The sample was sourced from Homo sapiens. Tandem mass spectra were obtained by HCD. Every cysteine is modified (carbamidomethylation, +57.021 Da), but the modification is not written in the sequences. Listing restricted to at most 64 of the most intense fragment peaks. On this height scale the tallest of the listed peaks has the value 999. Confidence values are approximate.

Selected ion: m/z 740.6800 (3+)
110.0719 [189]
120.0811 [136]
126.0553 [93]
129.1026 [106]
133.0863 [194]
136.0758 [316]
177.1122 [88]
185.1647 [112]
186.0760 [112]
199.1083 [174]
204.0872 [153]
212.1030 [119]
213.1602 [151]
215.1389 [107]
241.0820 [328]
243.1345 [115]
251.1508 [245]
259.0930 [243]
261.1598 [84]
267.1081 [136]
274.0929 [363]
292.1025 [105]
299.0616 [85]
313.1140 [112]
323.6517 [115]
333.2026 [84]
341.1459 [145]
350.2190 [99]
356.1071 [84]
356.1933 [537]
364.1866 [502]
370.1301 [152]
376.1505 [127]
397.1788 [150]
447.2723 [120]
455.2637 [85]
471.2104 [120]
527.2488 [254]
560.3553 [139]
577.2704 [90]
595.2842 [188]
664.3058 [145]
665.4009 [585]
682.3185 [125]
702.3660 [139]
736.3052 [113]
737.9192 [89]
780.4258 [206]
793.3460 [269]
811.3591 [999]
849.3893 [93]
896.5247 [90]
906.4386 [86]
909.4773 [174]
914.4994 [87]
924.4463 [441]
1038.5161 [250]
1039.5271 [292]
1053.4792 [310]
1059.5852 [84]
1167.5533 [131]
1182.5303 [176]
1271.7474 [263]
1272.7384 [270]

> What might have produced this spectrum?
1. HELNTSEIEEEEDPLVHLS (very strong, 99%)

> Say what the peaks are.
110.07 is H immonium; 185.16 is internal LV-CO; 213.16 is internal LV; 215.14 is internal EL-CO; 241.08 is internal EE-H2O; 243.13 is internal EL; 251.15 is internal HL; 259.09 is internal EE; 267.11 is b(2); 333.20 is y(6)++; 350.22 is internal LVH; 356.19 is y(3); 397.18 is b(7)-H2O++; 447.27 is internal PLVH; 455.26 is y(4); 527.25 is b(9)++; 560.36 is internal PLVHL; 577.27 is b(5)-H2O; 595.28 is b(5); 664.31 is b(6)-H2O; 665.40 is y(6); 682.32 is b(6); 780.43 is y(7); 793.35 is b(7)-H2O; 811.36 is b(7); 906.44 is b(8)-H2O; 909.48 is y(8); 924.45 is b(8); 1038.52 is y(9); 1039.53 is y(9) 13C; 1053.48 is b(9); 1167.55 is y(10); 1182.53 is b(10)

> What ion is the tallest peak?
m/z 811.3591 is labelled b(7), which refers to the first 7 residues (HELNTSE), charge 1+.